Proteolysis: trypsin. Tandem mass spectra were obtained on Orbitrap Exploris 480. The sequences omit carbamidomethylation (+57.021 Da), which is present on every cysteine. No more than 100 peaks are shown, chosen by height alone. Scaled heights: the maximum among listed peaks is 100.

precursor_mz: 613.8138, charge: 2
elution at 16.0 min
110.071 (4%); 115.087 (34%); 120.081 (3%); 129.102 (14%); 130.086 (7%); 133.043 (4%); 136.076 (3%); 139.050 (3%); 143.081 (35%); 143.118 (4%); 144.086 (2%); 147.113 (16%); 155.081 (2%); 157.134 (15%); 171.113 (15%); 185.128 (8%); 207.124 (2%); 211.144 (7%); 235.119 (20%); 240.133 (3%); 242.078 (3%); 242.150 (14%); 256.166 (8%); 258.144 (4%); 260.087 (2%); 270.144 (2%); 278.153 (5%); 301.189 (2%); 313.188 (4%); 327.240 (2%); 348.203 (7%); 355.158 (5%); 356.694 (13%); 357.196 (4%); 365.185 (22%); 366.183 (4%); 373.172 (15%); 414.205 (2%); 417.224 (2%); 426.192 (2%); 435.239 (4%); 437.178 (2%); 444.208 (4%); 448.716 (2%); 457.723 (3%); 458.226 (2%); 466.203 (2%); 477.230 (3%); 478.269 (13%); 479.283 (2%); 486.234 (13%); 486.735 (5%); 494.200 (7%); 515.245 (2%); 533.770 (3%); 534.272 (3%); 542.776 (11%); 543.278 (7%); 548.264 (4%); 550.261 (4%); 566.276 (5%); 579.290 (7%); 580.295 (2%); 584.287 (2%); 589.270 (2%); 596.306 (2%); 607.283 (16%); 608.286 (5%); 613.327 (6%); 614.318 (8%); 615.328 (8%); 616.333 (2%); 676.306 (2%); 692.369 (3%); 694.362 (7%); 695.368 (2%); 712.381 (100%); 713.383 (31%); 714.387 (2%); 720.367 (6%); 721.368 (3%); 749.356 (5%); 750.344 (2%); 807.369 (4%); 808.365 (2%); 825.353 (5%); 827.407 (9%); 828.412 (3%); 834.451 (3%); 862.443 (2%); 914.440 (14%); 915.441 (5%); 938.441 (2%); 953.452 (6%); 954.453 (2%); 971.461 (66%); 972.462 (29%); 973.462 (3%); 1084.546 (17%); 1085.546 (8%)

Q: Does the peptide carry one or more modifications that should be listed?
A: No, nothing to report.

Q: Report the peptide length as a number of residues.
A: The peptide is 12 residues long.

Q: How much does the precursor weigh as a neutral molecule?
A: 1225.613 Da, calculated as (m/z − 1.00728) × 2.

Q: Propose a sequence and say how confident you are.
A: {"AALGSDPHISMK": "99%"}

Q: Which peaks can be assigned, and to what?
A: 712.381 y(6), 971.461 y(9), 143.081 b(2), 115.087 a(2), 713.383 y(6)+i, 972.462 y(9)+i, 365.185 y(3), 235.119 internal-PH, 1084.546 y(10), 147.113 y(1), 157.134 internal-AL-CO, 171.113 internal-LG, 373.172 internal-LGSD, 914.440 y(8), 129.102 y(1)-H2O, 242.150 internal-ALG, 478.269 y(4), 486.234 y(9)(2+), 356.694 y(6)(2+), 542.776 y(10)(2+), 827.407 y(7), 185.128 internal-AL, 1085.546 y(10)+i, 256.166 b(3), 348.203 internal-PHI, 543.278 y(10)(2+)+i, 130.086 y(1)-NH3, 953.452 y(9)-H2O, 278.153 y(2), 915.441 y(8)+i, 566.276 internal-PHISM, 749.356 b(8), 486.735 y(9)(2+)+i, 110.071 Imm-H, 313.188 b(4), 258.144 internal-LGS, 143.118 internal-LG-CO, 357.196 y(6)(2+)+i, 828.412 y(7)+i, 533.770 y(10)-H2O(2+), 457.723 y(8)(2+), 973.462 y(9)+2i, 477.230 y(9)-H2O(2+), 240.133 internal-LGS-H2O, 242.078 internal-GSD-H2O, 534.272 y(10)-H2O(2+)+i, 834.451 a(9), 862.443 b(9), 207.124 internal-PH-CO, 437.178 internal-SDPH, 414.205 y(7)(2+), 954.453 y(9)-H2O+i, 515.245 b(6), 448.716 y(8)-H2O(2+), 714.387 y(6)+2i, 458.226 y(8)(2+)+i, 260.087 internal-GSD, 144.086 b(2)+i

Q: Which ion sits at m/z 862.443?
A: The peak at m/z 862.443 is b(9): the first 9 residues (AALGSDPHI), charge 1+.

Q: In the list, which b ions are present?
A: b2, b3, b4, b6, b8 and b9.

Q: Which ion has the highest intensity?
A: That's y(6) at m/z 712.381, in other words the last 6 residues (PHISMK), charge 1+.

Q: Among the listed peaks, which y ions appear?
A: y1, y2, y3, y4, y6, y7, y8, y9 and y10.